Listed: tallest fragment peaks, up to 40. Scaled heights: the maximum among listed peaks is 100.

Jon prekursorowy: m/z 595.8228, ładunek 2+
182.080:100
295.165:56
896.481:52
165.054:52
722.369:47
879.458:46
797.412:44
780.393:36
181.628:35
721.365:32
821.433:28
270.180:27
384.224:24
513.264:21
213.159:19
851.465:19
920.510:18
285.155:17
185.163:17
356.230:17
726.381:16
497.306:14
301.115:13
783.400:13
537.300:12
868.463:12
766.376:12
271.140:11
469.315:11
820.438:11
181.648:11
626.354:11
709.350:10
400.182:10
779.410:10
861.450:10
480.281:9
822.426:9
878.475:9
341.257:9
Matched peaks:
y1 182.08
y2 295.17
b3 285.16
b4 384.22
b5 497.31
b8 726.38
b9 797.41
b10 896.48
b5-NH3 480.28
b6-NH3 537.30
b8-NH3 709.35
b9-NH3 780.39
b10-H2O 878.48
b10-NH3 879.46
a4 356.23
a5 469.32
internal-VL-CO 185.16
internal-VL 213.16
internal-VLG 270.18
internal-GNV 271.14
internal-GGDA 301.12
Rank 1: LGNVLGGDAVIY (0.99)
Modified residues: none; Monoisotopic mass: 1189.6343 Da; Precursor error: -2.7 ppm; Explained intensity: 60%; Bonds covered: 7 of 11; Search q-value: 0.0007; Peptide ends: one end was not made by the enzyme

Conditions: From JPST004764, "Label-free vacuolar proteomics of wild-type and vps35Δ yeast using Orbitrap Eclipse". Taxon: Saccharomyces cerevisiae. Sample conditions: strain: BY4741; material: isolated vacuoles; genotype: wild type; time: stationary phase. Peptides were generated by digestion with trypsin. MS2 spectra: HCD, acquired on Orbitrap Eclipse.